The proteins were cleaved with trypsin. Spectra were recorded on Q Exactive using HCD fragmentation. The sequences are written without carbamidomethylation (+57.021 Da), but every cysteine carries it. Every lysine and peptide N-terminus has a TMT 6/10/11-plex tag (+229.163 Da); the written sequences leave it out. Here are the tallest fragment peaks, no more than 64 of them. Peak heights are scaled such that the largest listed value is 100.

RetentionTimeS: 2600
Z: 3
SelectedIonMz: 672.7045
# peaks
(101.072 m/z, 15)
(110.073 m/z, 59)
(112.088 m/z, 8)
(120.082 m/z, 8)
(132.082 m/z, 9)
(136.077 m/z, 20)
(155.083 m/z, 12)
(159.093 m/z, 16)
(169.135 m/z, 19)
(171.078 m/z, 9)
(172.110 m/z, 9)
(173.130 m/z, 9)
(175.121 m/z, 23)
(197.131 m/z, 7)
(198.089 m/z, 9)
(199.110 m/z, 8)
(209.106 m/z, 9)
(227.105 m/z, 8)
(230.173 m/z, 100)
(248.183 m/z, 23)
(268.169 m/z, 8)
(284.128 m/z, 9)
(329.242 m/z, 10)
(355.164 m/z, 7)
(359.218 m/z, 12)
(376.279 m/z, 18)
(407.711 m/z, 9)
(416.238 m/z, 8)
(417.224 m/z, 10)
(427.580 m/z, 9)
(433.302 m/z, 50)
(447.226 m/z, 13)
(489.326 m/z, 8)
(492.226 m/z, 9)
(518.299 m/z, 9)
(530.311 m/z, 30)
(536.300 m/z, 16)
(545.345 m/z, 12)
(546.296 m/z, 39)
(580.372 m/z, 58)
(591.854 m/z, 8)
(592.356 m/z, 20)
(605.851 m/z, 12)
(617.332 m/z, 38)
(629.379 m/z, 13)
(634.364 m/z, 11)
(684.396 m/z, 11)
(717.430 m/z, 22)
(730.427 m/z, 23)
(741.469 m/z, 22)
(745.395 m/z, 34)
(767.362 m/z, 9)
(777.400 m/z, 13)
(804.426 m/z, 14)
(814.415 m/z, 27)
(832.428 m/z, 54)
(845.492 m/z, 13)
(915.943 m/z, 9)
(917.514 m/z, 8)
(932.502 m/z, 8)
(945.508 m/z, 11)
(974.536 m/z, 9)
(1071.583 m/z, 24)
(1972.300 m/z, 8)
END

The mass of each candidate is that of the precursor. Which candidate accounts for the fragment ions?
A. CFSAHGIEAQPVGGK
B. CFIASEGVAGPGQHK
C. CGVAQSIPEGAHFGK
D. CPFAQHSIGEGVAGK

Option C, CGVAQSIPEGAHFGK.

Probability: 0.99
Ion assignments: 101.072 -> imm Q, 110.073 -> imm H, 120.082 -> imm F, 199.110 -> int. PE-CO, 209.106 -> int. AH, 227.105 -> int. PE, 230.173 -> cleaved tag, 284.128 -> int. PEG, 355.164 -> int. PEGA, 359.218 -> y4^2+, 376.279 -> y1, 433.302 -> y2, 447.226 -> b2, 492.226 -> int. PEGAH, 518.299 -> a3, 536.300 -> y8^2+, 546.296 -> b3, 580.372 -> y3, 617.332 -> b4, 717.430 -> y4, 745.395 -> b5, 804.426 -> a6, 814.415 -> b6-H2O, 832.428 -> b6, 845.492 -> y6, 917.514 -> a7, 945.508 -> b7, 974.536 -> y7, 1071.583 -> y8